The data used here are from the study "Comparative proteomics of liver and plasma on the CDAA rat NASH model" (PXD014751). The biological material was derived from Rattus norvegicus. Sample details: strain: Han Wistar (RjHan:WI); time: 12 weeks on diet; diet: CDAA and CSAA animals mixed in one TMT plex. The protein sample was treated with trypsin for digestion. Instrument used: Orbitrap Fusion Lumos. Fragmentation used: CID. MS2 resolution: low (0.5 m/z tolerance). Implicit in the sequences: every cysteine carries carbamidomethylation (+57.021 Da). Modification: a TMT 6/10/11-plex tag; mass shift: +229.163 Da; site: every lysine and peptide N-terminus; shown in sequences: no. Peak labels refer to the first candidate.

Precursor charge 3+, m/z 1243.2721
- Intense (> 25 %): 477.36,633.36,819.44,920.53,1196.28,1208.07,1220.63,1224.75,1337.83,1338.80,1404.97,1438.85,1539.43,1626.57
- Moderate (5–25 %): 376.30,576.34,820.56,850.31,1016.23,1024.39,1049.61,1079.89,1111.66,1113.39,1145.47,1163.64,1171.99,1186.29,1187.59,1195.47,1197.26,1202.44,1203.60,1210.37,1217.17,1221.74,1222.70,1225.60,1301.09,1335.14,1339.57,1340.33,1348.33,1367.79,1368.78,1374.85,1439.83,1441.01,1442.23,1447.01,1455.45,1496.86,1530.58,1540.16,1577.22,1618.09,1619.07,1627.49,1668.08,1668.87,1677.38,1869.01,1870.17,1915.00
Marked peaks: 376.30 y1+; 477.36 y2+; 576.34 y3+; 633.36 y4+; 819.44 y5+; 920.53 y6+; 1049.61 y7+; 1163.64 y8+; 1220.63 y9+; 1367.79 y10+; 1496.86 y11+; 1145.47 y18++; 1196.28 y19++; 850.31 b6+; 1111.66 b8+; 1224.75 b9+; 1337.83 b10+; 1438.85 b11+; 1869.01 b15+; 1404.97 b23++; 1455.45 b24++; 1626.57 b27++; 1539.43 b25-H2O++; 1668.08 b28-H2O++; 820.56 y5+ isotope; 1221.74 y9+ isotope; 1225.60 b9+ isotope; 1338.80 b10+ isotope; 1368.78 y10+ isotope; 1870.17 b15+ isotope
Best match: SGTIFDNFLITN[Deamidated]DEAYAEEFGNETWGVTK, 75%; else SGTIFDN[Deamidated]FLITNDEAYAEEFGNETWGVTK, 10%
These differ only in where the modification sits.
Protein's organism: Rattus norvegicus
Measured neutral mass: 3726.794 Da